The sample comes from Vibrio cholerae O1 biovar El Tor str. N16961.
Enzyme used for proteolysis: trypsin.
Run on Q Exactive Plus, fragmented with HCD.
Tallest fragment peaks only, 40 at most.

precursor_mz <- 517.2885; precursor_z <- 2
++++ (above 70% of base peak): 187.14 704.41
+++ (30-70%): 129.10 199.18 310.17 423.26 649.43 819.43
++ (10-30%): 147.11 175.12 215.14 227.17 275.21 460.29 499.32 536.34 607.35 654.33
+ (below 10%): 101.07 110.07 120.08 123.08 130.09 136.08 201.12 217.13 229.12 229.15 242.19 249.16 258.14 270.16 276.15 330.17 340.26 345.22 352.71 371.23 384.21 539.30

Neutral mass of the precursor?
1032.562 Da, where the mass equals 2 times (m/z − 1.00728).

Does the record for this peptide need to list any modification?
No, there is none to report.

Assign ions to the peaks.
175.12: y1 +R
460.29: y4 +SVV
607.35: y5 +F
704.41: y6 +P
352.71: y6^2
819.43: y7 +D
215.14: b2 +TL
330.17: b3 +D
187.14: a2
201.12: internal LD-28
229.12: internal LD
120.08: immonium F

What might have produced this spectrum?
TLDPFSVVR [near certain, 99%]

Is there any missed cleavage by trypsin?
Missed cleavages: none.

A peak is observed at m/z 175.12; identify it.
The signal at m/z 175.12 corresponds to y1, namely the last residue (R), charge 1+.

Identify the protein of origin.
Transcriptional regulator, LysR family (VC_A1020, Q9KKT0), residues 290 to 298.